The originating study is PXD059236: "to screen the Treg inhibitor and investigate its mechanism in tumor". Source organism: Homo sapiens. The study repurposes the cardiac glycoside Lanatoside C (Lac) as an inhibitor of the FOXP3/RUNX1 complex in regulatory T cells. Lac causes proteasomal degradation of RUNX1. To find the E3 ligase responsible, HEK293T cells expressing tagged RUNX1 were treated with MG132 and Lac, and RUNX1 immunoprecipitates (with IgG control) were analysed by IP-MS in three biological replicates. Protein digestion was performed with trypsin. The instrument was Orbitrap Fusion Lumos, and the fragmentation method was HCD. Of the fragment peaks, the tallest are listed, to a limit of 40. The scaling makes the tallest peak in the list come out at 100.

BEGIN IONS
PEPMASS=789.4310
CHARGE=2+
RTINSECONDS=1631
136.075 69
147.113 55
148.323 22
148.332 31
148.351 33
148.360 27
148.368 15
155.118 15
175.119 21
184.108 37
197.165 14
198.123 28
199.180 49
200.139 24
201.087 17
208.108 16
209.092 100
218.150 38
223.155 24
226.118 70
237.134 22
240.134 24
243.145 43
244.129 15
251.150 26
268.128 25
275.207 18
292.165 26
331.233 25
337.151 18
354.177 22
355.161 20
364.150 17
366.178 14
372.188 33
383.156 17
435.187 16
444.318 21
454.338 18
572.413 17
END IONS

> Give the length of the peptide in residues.
14 residues in total.

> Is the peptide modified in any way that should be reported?
No, none to report.

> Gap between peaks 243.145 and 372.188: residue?
Observed difference: 129.043. Matching residue: glutamate (E). Residue mass: 129.043.

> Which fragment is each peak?
147.113	y1 +K
218.150	y2 +A
331.233	y3 +L
444.318	y4 +L
572.413	y5 +K
243.145	b2 +NK
372.188	b3 +E
200.139	y2-H2O
226.118	b2-NH3
354.177	b3-H2O
355.161	b3-NH3
364.150	internal-AEY
435.187	internal-AAEY
136.075	imm(Y)

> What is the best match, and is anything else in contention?
NKEEAAEYAKLLAK
Probability: 99%

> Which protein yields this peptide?
Small ribosomal subunit protein eS6 (RPS6, P62753), residues 202 to 215.

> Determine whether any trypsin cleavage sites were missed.
2, namely after K2 and K10.

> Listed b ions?
b2 and b3.